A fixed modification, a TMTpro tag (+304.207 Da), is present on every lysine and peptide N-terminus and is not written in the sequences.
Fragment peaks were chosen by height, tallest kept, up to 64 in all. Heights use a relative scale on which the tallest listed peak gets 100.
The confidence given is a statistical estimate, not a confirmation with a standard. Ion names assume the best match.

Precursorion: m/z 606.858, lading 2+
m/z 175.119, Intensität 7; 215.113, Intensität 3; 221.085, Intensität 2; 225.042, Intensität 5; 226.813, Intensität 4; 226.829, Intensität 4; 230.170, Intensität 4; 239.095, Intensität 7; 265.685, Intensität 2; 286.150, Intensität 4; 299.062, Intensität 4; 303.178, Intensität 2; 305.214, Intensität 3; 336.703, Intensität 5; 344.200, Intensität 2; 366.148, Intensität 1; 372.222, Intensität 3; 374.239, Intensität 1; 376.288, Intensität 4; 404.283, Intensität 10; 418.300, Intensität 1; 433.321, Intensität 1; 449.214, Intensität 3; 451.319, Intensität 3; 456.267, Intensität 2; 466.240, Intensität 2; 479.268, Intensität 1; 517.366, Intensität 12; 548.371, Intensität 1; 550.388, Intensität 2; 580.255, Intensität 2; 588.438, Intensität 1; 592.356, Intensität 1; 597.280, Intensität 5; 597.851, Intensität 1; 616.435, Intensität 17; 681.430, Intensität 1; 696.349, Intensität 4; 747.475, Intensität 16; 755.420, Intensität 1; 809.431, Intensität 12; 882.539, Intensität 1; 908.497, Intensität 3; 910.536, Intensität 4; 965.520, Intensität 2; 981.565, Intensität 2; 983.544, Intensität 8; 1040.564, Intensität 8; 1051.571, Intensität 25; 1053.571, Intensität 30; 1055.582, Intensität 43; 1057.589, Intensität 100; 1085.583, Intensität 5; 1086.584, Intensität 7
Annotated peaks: y1 +R 175.119 | y3 +AG 303.178 | y4 +Y 466.240 | y5 +M 597.280 | y6 +V 696.349 | y7 +L 809.431 | b1 +V 404.283 | b2 +L 517.366 | b3 +V 616.435 | b4 +M 747.475 | b5 +Y 910.536 | b6 +A 981.565 | y2-17 215.113 | y3-17 286.150 | y4-17 449.214 | y5-17 580.255 | a1 376.288 | a3 588.438 | a5 882.539 | prec-18(2+) 597.851 | int(LVM) 344.200 | int(MYA) 366.148 | cleaved tag 305.214
Match: VLVMYAGR
Conf.: 99%
PTMs: only the fixed ones
Chemical formula: C49[13C]7H94N12[15N]2O13S
Calculated mass: 1211.7021 Da
Matched intensity: 30%
Measured neutral mass: 1211.701 Da

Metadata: Digestion enzyme: trypsin. The data come from Orbitrap Fusion Lumos.